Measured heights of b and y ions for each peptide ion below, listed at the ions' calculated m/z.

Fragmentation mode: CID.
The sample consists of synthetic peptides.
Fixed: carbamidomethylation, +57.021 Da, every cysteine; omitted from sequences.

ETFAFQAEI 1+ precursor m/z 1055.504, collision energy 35
332.182:1 [y3],
378.166:2 [b3],
449.203:8 [b4],
460.240:11 [y4],
596.271:9 [b5],
607.309:13 [y5],
678.346:7 [y6],
724.330:28 [b6],
795.367:57 [b7],
825.414:11 [y7],
924.410:100 [b8],
926.462:1 [y8]

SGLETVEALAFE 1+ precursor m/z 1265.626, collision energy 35
387.187:3 [b4],
479.250:1 [y4],
587.304:2 [b6],
679.330:2 [y6],
716.346:1 [b7],
787.383:22 [b8],
879.446:1 [y8],
900.467:41 [b9],
971.504:100 [b10],
1118.573:72 [b11]

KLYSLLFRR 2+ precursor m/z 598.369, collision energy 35
175.119:30 [y1],
242.186:9 [b2],
296.190:2 [y4 2+],
303.186:4 [b5 2+],
331.220:6 [y2],
352.732:3 [y5 2+],
396.248:9 [y6 2+],
405.250:11 [b3],
433.263:4 [b7 2+],
477.780:88 [y7 2+],
478.288:88 [y3],
492.282:8 [b4],
511.313:12 [b8 2+],
534.322:66 [y8 2+],
591.373:21 [y4],
605.366:8 [b5],
704.457:15 [y5],
718.450:16 [b6],
791.489:23 [y6],
865.518:12 [b7],
954.552:22 [y7],
1021.619:100 [b8],
1067.636:6 [y8]

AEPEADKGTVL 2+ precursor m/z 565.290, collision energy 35
201.087:1 [b2],
231.170:1 [y2],
259.171:1 [y5 2+],
298.140:1 [b3],
332.218:1 [y3],
352.203:1 [y7 2+],
371.174:1 [b7 2+],
389.239:1 [y4],
399.685:1 [b8 2+],
427.182:1 [b4],
450.209:1 [b9 2+],
465.251:100 [y9 2+],
498.219:1 [b5],
499.743:7 [b10 2+],
517.334:1 [y5],
529.772:1 [y10 2+],
613.246:1 [b6],
632.361:1 [y6],
703.398:1 [y7],
741.341:1 [b7],
798.363:1 [b8],
832.441:1 [y8],
899.411:2 [b9],
929.494:6 [y9],
998.479:1 [b10]

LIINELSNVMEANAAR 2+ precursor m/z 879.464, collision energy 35
246.156:1 [y2],
317.193:9 [y3],
340.259:4 [b3],
431.216:23 [y8 2+],
431.236:23 [y4],
454.302:4 [b4],
488.237:2 [y9 2+],
502.273:38 [y5],
531.753:1 [y10 2+],
583.345:19 [b5],
588.296:1 [y11 2+],
631.316:52 [y6],
652.817:5 [y12 2+],
696.429:15 [b6],
709.838:3 [y13 2+],
762.356:100 [y7],
766.380:36 [y14 2+],
783.461:8 [b7],
822.922:2 [y15 2+],
861.425:37 [y8],
897.504:4 [b8],
975.468:37 [y9],
996.572:43 [b9],
1062.500:81 [y10],
1127.613:16 [b10],
1175.584:35 [y11],
1256.656:15 [b11],
1304.626:11 [y12],
1327.693:13 [b12],
1418.669:15 [y13],
1441.736:7 [b13],
1512.773:6 [b14],
1531.753:5 [y14],
1583.810:5 [b15]

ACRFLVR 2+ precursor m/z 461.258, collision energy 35
175.119:59 [y1],
232.075:10 [b2],
267.674:1 [y4 2+],
268.126:1 [b4 2+],
274.187:12 [y2],
324.668:2 [b5 2+],
345.724:18 [y5 2+],
374.202:2 [b6 2+],
387.271:17 [y3],
388.176:19 [b3],
425.739:8 [y6 2+],
534.340:61 [y4],
535.245:23 [b4],
648.329:39 [b5],
690.441:1 [y5],
747.397:100 [b6]

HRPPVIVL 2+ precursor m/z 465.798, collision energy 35
132.102:1 [y1],
231.170:8 [y2],
244.640:1 [b4 2+],
294.167:15 [b2],
294.174:15 [b5 2+],
344.254:1 [y3],
350.716:25 [b6 2+],
397.268:1 [y7 2+],
400.250:100 [b7 2+],
443.323:2 [y4],
488.273:1 [b4],
540.376:1 [y5],
587.341:7 [b5],
637.428:16 [y6],
700.425:30 [b6],
793.529:1 [y7],
799.494:5 [b7]

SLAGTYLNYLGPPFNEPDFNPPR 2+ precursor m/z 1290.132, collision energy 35
369.224:3 [y3],
430.230:1 [b5],
483.267:5 [y4],
593.293:1 [b6],
630.336:8 [y5],
706.377:2 [b7],
713.841:1 [y12 2+],
745.363:1 [y6],
798.894:1 [y14 2+],
820.420:1 [b8],
842.416:34 [y7],
880.426:1 [y15 2+],
937.447:1 [y16 2+],
971.458:11 [y8],
983.483:9 [b9],
993.989:1 [y17 2+],
1085.501:7 [y9],
1096.567:12 [b10],
1126.045:3 [y19 2+],
1153.589:18 [b11],
1154.555:16 [y20 2+],
1232.569:3 [y10],
1246.616:1 [y22 2+],
1250.642:3 [b12],
1329.622:6 [y11],
1426.675:99 [y12],
1483.696:100 [y13],
1494.763:2 [b14],
1596.781:30 [y14],
1608.806:5 [b15],
1737.848:17 [b16],
1759.844:10 [y15],
1873.887:12 [y16],
1949.928:2 [b18]

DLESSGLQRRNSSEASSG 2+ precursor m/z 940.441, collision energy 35
321.140:1 [y4],
358.161:1 [b3],
445.193:1 [b4],
450.183:1 [y5],
525.750:1 [y10 2+],
532.225:1 [b5],
537.215:1 [y6],
571.799:2 [b10 2+],
589.246:1 [b6],
589.779:1 [y11 2+],
624.247:1 [y7],
628.821:3 [b11 2+],
646.321:1 [y12 2+],
672.337:2 [b12 2+],
674.832:1 [y13 2+],
702.330:1 [b7],
715.853:1 [b13 2+],
718.348:3 [y14 2+],
738.290:1 [y8],
761.864:34 [y15 2+],
780.374:15 [b14 2+],
815.893:2 [b15 2+],
826.385:3 [y16 2+],
830.389:1 [b8],
859.409:2 [b16 2+],
882.927:100 [y17 2+],
894.391:6 [y9],
902.925:3 [b17 2+],
986.490:2 [b9],
1050.492:1 [y10],
1142.591:1 [b10],
1178.551:1 [y11],
1256.634:1 [b11],
1291.635:1 [y12],
1343.666:1 [b12],
1348.656:1 [y13],
1430.698:1 [b13],
1435.688:1 [y14],
1522.720:1 [y15]

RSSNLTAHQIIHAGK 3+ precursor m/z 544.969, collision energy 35
166.090:1 [b3 2+],
204.134:8 [y2],
206.619:1 [y4 2+],
223.111:2 [b4 2+],
244.140:1 [b2],
263.161:1 [y5 2+],
275.171:16 [y3],
330.177:2 [b6 2+],
331.172:1 [b3],
365.696:2 [b7 2+],
383.732:2 [y7 2+],
412.230:19 [y4],
434.225:38 [b8 2+],
445.215:14 [b4],
452.262:49 [y8 2+],
487.780:11 [y9 2+],
498.254:100 [b9 2+],
525.314:29 [y5],
538.304:6 [y10 2+],
554.797:37 [b10 2+],
558.299:9 [b5],
611.339:48 [b11 2+],
638.398:44 [y6],
659.347:18 [b6],
679.868:67 [b12 2+],
715.387:44 [b13 2+],
730.384:64 [b7],
738.900:6 [y14 2+],
743.897:40 [b14 2+],
766.457:34 [y7],
867.443:13 [b8],
903.516:14 [y8],
974.553:5 [y9],
995.502:1 [b9],
1075.601:1 [y10],
1108.586:3 [b10],
1221.670:6 [b11],
1358.729:1 [b12]

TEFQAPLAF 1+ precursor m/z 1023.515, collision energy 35
350.207:1 [y3],
378.166:1 [b3],
447.260:51 [y4],
506.225:1 [b4],
518.297:13 [y5],
577.262:21 [b5],
646.356:3 [y6],
674.314:2 [b6],
787.398:22 [b7],
793.424:11 [y7],
858.436:100 [b8],
922.467:1 [y8]